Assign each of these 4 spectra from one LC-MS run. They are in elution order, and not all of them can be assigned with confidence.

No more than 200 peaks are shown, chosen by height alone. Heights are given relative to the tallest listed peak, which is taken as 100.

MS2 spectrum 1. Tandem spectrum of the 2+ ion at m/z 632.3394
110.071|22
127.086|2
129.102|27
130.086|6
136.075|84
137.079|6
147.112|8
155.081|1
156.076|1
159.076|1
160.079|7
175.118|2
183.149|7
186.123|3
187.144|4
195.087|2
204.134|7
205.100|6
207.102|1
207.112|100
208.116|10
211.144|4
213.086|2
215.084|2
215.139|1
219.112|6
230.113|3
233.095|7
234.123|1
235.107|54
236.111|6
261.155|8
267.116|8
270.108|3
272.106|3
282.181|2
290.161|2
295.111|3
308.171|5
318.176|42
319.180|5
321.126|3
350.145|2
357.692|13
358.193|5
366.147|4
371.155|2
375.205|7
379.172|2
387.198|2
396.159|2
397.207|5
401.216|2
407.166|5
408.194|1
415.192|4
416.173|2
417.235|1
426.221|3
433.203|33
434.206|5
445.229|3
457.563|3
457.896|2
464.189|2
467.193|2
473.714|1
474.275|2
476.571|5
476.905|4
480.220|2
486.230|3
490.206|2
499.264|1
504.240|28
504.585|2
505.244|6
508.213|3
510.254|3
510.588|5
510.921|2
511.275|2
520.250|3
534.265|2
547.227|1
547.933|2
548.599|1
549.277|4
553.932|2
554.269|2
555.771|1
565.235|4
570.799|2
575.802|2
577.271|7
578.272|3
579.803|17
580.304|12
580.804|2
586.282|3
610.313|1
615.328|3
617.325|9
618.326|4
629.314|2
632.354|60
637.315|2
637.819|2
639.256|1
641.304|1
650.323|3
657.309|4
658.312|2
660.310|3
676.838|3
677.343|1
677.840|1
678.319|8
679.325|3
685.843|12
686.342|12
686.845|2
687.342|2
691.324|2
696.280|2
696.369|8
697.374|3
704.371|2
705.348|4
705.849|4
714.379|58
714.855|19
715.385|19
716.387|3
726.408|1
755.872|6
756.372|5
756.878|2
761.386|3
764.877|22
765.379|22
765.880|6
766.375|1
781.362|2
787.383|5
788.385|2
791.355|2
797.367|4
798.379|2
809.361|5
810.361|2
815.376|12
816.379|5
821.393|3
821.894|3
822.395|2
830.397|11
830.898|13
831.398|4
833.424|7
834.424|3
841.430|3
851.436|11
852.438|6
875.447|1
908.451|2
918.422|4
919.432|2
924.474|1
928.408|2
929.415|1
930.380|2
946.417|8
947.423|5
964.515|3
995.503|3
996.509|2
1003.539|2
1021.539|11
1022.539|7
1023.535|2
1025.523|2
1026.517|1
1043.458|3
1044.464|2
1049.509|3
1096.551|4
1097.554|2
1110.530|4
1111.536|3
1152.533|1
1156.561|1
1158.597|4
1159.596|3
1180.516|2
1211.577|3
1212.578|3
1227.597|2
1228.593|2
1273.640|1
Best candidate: unknown

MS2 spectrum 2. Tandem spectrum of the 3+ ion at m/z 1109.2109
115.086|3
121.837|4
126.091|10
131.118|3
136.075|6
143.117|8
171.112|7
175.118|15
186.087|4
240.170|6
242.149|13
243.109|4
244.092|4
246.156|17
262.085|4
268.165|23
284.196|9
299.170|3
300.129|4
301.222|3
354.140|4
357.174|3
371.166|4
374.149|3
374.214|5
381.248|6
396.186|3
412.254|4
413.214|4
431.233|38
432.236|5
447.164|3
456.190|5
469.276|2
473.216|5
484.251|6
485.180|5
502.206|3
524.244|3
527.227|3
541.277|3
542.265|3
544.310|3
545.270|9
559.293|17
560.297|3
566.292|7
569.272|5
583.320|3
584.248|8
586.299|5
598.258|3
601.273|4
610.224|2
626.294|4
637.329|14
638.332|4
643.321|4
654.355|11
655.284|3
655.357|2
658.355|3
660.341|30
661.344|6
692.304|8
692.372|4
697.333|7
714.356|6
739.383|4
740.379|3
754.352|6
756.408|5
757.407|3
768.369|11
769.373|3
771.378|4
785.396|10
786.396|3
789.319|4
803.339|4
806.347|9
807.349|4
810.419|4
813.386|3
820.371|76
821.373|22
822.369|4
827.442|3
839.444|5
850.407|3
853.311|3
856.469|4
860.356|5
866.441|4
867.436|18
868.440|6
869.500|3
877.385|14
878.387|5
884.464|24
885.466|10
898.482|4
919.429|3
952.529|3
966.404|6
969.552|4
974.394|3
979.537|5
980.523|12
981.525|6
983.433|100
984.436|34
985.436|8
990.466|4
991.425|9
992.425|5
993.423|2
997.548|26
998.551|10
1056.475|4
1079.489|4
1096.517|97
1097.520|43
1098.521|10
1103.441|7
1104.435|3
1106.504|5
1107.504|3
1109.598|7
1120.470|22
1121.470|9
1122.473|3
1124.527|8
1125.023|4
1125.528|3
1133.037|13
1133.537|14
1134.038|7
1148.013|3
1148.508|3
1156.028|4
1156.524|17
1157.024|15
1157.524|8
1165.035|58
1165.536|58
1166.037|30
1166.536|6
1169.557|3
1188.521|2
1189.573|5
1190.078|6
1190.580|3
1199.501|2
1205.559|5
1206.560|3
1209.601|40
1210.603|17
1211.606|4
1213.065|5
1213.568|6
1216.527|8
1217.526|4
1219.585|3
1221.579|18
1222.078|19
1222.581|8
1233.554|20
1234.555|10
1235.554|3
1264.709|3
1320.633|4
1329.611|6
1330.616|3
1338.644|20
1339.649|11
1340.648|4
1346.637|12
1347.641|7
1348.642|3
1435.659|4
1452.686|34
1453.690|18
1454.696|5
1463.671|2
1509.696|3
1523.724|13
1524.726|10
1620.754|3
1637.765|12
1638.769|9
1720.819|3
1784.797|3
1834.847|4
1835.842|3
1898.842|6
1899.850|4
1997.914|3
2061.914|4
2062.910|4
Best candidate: unassigned

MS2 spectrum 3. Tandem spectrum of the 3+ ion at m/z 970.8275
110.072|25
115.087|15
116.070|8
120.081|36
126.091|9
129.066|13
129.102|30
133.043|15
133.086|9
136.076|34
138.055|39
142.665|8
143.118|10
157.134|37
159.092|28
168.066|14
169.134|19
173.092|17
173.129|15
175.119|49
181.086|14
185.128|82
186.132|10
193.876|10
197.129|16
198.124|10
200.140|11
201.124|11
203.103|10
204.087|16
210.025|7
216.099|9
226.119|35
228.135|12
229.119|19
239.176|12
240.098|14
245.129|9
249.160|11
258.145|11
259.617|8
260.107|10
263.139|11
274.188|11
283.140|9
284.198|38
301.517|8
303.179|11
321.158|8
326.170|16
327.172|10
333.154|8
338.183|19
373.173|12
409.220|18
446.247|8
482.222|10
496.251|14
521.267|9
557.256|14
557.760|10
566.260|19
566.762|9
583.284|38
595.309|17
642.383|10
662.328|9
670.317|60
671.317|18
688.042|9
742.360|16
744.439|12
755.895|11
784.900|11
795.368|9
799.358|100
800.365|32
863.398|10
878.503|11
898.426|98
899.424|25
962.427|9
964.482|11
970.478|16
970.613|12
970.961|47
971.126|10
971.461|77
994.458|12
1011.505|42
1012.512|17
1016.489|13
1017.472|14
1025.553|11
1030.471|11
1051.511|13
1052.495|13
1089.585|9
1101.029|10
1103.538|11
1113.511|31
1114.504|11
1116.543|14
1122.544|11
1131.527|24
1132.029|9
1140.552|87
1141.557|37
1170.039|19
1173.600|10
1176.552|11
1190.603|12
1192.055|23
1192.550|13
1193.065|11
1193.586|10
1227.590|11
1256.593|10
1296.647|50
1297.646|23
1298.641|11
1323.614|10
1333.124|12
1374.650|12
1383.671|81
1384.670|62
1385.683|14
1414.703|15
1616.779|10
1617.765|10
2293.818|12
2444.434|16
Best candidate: ALVPVESSIESSNTISGVELVESSSAYR
Est. probability: 99%
Molecular formula: C124H204N32O48
Theoretical neutral mass: 2909.4506 Da
Share of listed intensity explained: 50%
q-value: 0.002
Fragment assignments: 799.358 (y7), 898.426 (y8), 1140.552 (y10), 185.128 (b2), 1383.671 (y13), 1384.670 (y13 13C), 670.317 (y6), 1296.647 (y12), 175.119 (y1), 1011.505 (y9), 284.198 (b3), 583.284 (y5), 157.134 (a2), 1141.557 (y10 13C), 136.076 (Y immonium), 800.365 (y7 13C), 899.424 (y8 13C), 1297.646 (y12 13C), 169.134 (int(VP-CO)), 566.260 (y5-NH3), 338.183 (y2), 229.119 (int(VE)), 409.220 (y3), 671.317 (y6 13C), 1012.512 (y9 13C), 326.170 (int(PVE)), 197.129 (int(VP)), 173.129 (int(SI-CO)), 1414.703 (b14), 496.251 (y4), 1385.683 (y13 13C2), 373.173 (int(SGVE)), 201.124 (int(SI)), 878.503 (b9-H2O), 1298.641 (y12 13C2), 1025.553 (b10), 258.145 (int(ISG)), 1122.544 (y10-H2O), 186.132 (b2 13C), 283.140 (y5-H2O 2+), 216.099 (int(NT)), 321.158 (y2-NH3)

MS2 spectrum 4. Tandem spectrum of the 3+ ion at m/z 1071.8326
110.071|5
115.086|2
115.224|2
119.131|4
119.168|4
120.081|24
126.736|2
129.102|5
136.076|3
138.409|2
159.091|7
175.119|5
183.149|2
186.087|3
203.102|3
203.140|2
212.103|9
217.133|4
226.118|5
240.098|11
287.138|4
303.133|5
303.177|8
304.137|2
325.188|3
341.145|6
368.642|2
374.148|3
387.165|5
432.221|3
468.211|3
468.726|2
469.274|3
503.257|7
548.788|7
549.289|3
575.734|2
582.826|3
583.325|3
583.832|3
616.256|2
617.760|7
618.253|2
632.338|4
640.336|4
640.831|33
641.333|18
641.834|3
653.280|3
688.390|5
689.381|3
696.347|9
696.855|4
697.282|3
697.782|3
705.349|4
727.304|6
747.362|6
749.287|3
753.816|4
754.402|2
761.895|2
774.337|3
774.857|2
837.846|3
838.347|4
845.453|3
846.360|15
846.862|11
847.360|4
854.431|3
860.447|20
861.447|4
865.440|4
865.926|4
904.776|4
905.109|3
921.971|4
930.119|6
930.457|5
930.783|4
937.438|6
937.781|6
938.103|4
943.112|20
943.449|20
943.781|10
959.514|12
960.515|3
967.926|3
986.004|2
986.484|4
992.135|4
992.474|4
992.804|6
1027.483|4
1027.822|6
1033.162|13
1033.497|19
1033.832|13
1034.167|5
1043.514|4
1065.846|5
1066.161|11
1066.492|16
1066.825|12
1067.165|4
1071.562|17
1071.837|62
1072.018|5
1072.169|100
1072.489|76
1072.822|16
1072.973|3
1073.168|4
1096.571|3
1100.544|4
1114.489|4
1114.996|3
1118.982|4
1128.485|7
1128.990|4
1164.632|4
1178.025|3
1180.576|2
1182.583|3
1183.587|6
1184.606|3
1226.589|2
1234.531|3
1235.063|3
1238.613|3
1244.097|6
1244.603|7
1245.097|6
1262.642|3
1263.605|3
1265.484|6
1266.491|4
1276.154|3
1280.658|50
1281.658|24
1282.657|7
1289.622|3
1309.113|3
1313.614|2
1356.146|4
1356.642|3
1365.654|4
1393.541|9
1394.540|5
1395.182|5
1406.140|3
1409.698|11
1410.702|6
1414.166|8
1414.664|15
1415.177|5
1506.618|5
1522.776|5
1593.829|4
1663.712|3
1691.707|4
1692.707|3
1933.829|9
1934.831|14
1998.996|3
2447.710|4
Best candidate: not identified

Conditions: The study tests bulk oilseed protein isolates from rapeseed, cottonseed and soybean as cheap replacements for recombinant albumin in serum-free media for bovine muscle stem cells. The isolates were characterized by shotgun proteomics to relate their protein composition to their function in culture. Recorded for this sample: organism: Brassica napus; material: rapeseed protein isolate; extract: alkaline extraction, acid precipitation, soluble at pH 7.2, ultrafiltration 3 kDa. The digest was prepared with trypsin. Note that the data were acquired on Orbitrap Exploris 480 with HCD fragmentation.